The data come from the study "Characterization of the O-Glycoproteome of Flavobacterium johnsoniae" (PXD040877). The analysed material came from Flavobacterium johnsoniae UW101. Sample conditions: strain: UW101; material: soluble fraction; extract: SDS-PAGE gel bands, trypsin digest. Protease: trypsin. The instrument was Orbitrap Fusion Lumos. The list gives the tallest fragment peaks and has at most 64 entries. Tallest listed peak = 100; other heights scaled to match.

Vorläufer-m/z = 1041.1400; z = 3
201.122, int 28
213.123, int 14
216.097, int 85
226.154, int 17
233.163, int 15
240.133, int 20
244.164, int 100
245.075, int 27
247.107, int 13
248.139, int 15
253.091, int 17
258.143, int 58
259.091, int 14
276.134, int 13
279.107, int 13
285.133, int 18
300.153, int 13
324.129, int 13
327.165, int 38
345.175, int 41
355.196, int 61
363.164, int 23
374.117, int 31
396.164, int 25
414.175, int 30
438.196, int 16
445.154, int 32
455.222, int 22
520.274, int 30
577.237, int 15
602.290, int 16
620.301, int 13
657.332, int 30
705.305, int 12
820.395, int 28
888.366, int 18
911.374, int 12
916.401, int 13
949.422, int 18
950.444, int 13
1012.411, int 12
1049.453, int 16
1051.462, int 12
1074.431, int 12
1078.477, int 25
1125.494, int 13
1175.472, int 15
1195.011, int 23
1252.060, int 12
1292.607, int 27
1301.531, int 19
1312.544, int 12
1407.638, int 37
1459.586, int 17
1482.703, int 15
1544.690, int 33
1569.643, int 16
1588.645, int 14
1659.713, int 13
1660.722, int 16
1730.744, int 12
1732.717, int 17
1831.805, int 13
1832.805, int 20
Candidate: SGLSQFLDEEALTADHDTLEEYHFEPK (firm, 99%)
Theoretical neutral mass: 3120.4200 Da | Cleavages seen: 15 of 26 | Organism: Flavobacterium johnsoniae | Observed mass: 3120.398 Da | Order not shown by the fragments: S1-L3, Q5-F6, D8-L12, T18-L19, F24-E25, P26-K27
Interpreted peaks:
* 201.12 = int. LS
* 216.10 = int. SQ
* 226.15 = y2-H2O+
* 240.13 = b3-H2O+
* 244.16 = y2+
* 245.08 = int. DE
* 248.14 = int. QF-CO
* 253.09 = int. DH
* 258.14 = b3+
* 259.09 = int. EE
* 276.13 = int. QF
* 285.13 = int. HF
* 324.13 = int. ADH
* 327.17 = b4-H2O+
* 345.18 = b4+
* 355.20 = y3-H2O+
* 363.16 = int. SQF
* 374.12 = int. DEE
* 396.16 = int. HFE-H2O
* 414.18 = int. HFE
* 445.15 = int. DEEA
* 455.22 = b5-H2O+
* 520.27 = y4+
* 577.24 = int. EYHF
* 602.29 = b6-H2O+
* 620.30 = b6+
* 657.33 = y5+
* 820.40 = y6+
* 916.40 = y15++
* 1078.48 = y8+
* 1195.01 = y20++
* 1292.61 = y10+
* 1407.64 = y11+
* 1544.69 = y12+
* 1659.71 = y13+
* 1660.72 = y13+ isotope
* 1730.74 = y14+
* 1831.81 = y15+
* 1832.81 = y15+ isotope